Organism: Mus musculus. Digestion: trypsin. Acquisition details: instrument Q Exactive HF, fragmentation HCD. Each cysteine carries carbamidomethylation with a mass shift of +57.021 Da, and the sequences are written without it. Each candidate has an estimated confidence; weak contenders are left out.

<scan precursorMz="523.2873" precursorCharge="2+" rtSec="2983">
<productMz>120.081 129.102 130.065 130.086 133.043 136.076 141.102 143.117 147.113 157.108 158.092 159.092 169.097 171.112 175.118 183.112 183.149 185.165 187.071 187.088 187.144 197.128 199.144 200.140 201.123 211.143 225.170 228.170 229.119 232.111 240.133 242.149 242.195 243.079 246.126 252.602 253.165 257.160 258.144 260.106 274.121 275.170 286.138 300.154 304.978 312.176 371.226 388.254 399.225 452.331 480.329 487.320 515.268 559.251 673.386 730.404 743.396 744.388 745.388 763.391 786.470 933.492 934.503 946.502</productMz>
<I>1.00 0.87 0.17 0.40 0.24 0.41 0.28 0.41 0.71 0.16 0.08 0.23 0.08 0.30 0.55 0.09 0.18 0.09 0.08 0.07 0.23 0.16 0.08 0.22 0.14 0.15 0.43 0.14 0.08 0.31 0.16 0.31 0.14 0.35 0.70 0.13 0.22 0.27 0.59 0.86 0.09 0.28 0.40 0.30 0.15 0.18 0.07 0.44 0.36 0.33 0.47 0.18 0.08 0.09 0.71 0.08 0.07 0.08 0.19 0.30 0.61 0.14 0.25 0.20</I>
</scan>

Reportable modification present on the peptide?
Modifications to report: none.

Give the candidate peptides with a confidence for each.
VCLGEVLQK 99%

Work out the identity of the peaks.
129.10: y1-H2O
130.09: y1-NH3
133.04: immonium C(cam)
147.11: y1
232.11: a2
257.16: y2-H2O
258.14: y2-NH3
260.11: b2
275.17: y2
286.14: internal-GEV
300.15: internal-LGE
371.23: y3-NH3
388.25: y3
399.23: internal-LGEV
487.32: y4
559.25: b5
673.39: y6
786.47: y7
946.50: y8